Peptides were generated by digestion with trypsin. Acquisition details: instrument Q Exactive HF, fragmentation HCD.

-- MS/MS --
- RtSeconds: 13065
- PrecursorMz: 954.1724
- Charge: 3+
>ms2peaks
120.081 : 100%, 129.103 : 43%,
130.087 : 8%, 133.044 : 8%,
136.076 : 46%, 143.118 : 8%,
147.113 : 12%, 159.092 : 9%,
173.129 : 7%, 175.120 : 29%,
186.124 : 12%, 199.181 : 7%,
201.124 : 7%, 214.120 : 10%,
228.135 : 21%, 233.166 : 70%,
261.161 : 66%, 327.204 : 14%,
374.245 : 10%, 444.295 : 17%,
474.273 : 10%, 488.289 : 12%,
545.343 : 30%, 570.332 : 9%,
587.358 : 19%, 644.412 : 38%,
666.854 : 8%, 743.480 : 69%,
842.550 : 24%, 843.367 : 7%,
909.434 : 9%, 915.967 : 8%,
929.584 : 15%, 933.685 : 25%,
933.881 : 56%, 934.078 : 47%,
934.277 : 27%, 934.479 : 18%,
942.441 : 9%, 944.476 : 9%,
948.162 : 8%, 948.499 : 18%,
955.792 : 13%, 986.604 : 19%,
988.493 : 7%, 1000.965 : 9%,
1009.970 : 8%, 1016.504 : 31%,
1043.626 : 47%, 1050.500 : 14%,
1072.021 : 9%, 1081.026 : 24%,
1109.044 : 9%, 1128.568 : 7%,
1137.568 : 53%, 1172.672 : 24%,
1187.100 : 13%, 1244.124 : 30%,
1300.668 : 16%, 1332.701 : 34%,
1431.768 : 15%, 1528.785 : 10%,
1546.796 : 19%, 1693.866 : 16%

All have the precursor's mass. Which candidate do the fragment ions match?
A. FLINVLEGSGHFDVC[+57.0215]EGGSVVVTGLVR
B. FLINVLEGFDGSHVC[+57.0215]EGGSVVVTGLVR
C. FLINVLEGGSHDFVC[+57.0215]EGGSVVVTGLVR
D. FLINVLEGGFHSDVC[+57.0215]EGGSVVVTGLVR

Option A, FLINVLEGSGHFDVC[+57.0215]EGGSVVVTGLVR. The b and y ion matches total 31 for A, 27 for B, 29 for C and 28 for D.

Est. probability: 99%
Ion assignments:
* 120.081 = immonium F
* 133.044 = immonium C(cam)
* 173.129 = internal-VT-CO
* 175.120 = y1
* 186.124 = internal-NV-CO
* 201.124 = internal-VT
* 214.120 = internal-NV
* 228.135 = internal-IN
* 233.166 = a2
* 261.161 = b2
* 327.204 = internal-INV
* 374.245 = b3
* 444.295 = y4
* 488.289 = b4
* 545.343 = y5
* 570.332 = b5-NH3
* 587.358 = b5
* 644.412 = y6
* 666.854 = y13++
* 743.480 = y7
* 842.550 = y8
* 909.434 = b16++
* 915.967 = y17++
* 929.584 = y9
* 944.476 = y18++
* 948.162 = prec-H2O+++
* 948.499 = prec-H2O+++ 13C
* 986.604 = y10
* 1000.965 = b19-H2O++
* 1009.970 = b19++
* 1016.504 = y20++
* 1043.626 = y11
* 1050.500 = b20-H2O++
* 1072.021 = y21-H2O++
* 1081.026 = y21++
* 1109.044 = b21++
* 1128.568 = y22-H2O++
* 1137.568 = y22++
* 1172.672 = y12
* 1187.100 = y23++
* 1244.124 = y24++
* 1300.668 = y25++
* 1332.701 = y13
* 1431.768 = y14
* 1528.785 = b14
* 1546.796 = y15
* 1693.866 = y16